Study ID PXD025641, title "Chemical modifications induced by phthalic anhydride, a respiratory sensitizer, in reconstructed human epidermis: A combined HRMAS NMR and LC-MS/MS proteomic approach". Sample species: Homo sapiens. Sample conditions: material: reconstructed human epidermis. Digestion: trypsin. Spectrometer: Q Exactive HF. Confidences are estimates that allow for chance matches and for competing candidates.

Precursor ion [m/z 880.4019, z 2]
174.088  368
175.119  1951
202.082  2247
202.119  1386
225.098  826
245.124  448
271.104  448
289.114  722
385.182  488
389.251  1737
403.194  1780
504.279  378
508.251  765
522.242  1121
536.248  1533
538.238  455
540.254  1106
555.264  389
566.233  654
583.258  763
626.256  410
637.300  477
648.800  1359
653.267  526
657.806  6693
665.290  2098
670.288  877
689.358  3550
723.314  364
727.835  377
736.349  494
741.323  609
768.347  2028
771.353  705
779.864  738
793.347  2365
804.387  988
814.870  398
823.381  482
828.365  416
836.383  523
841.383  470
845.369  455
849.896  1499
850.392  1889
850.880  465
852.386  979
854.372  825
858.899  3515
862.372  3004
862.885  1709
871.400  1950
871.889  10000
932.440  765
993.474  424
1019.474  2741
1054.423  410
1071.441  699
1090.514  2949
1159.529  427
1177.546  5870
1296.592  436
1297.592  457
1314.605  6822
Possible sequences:
#1 NSSR(cit)HSASQDGQDTIR (confidence 90%)
PTMs: citrullination on R4 | Monoisotopic mass: 1758.7881 Da | Mass error: +0.6 ppm | Bonds covered: 13 of 15 | Taxon: Homo sapiens | Neutral mass: 1758.789 Da | Order taken from the database: G11-Q12, T14-I15
Peak assignments: a2 at 174.088, y1 at 175.119, b2 at 202.082, int. HS at 225.098, int. SR(cit) at 245.124, b3-H2O at 271.104, b3 at 289.114, y3 at 389.251, y4 at 504.279, a5 at 555.264, b5-NH3 at 566.233, b5 at 583.258, y12-H2O 2+ at 648.800, b6-NH3 at 653.267, y12 2+ at 657.806, b6 at 670.288, y6 at 689.358, b7-H2O at 723.314, y13-NH3 2+ at 727.835, y13 2+ at 736.349, b7 at 741.323, y14-NH3 2+ at 771.353, y14 2+ at 779.864, b15 2+ at 793.347, y7 at 804.387, y15-NH3 2+ at 814.870, y15 2+ at 823.381, b8 at 828.365, precursor-H2O 2+ at 871.400, precursor-NH3 2+ at 871.889, y8 at 932.440, y9 at 1019.474, b10-NH3 at 1054.423, b10 at 1071.441, y10 at 1090.514, y11-H2O at 1159.529, y11 at 1177.546, y12-H2O at 1296.592, y12-H2O isotope at 1297.592, y12 at 1314.605